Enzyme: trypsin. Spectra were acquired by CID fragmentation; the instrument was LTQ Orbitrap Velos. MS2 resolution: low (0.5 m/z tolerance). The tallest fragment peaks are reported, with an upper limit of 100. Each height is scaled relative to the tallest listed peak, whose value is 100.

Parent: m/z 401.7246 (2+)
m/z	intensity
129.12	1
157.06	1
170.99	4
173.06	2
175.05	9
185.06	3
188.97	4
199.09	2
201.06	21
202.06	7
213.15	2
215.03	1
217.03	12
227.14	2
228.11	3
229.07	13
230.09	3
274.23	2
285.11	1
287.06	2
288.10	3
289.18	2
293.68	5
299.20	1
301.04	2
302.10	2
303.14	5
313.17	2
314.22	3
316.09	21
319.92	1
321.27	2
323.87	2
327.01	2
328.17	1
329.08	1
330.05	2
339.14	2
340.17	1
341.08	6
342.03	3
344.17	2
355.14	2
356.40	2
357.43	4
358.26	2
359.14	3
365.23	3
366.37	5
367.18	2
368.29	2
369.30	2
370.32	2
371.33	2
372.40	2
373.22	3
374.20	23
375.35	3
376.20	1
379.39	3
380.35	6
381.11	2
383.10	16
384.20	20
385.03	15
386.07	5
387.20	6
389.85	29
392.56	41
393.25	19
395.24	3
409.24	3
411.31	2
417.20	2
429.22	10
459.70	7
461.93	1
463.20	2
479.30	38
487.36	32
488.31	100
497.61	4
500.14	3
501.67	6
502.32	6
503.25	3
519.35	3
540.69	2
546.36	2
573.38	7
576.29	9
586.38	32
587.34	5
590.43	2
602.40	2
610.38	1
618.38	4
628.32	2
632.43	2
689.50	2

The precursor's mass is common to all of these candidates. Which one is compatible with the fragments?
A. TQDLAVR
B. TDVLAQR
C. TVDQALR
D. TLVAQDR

B, which is TDVLAQR. Matched ions (b and y): 6 for A, 11 for B, 9 for C and 5 for D.

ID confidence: near certain
Annotated peaks: 175.05 y1, 188.97 a2, 199.09 b2-H2O, 217.03 b2, 288.10 a3, 303.14 y2, 316.09 b3, 374.20 y3, 375.35 y3 M+1, 392.56 parent-H2O 2+, 429.22 b4, 487.36 y4, 586.38 y5, 587.34 y5 M+1, 628.32 b6